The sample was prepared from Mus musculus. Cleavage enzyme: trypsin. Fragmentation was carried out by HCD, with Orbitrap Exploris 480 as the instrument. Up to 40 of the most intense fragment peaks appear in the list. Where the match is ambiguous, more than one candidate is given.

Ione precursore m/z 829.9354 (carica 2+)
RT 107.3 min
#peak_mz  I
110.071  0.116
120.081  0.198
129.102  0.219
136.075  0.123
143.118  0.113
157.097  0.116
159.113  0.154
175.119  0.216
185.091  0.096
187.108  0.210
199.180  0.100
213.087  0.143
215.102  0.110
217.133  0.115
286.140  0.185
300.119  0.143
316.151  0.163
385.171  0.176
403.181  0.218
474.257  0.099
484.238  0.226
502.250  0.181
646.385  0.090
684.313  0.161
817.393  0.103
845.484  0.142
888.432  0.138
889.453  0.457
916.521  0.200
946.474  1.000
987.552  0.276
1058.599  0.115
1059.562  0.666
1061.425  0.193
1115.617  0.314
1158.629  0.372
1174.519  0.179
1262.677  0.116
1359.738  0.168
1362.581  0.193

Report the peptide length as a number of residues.
Peptide length = 17 residues.

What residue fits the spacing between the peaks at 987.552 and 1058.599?
The residue mass of alanine (A) is 71.037, which matches the gap of 71.047.

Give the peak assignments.
- y1, 175.119
- y6, 646.385
- y8, 845.484
- y9, 916.521
- y10, 987.552
- y11, 1058.599
- y12, 1115.617
- y13, 1262.677
- y14, 1359.738
- b2, 185.091
- b3, 300.119
- a2, 157.097
- Imm-F, 120.081

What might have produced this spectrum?
SPDPFGAAAAQSLSLAR - 0.90

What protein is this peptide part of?
TSC22 domain family protein 4 (Tsc22d4, Q9EQN3), residues 271 to 287.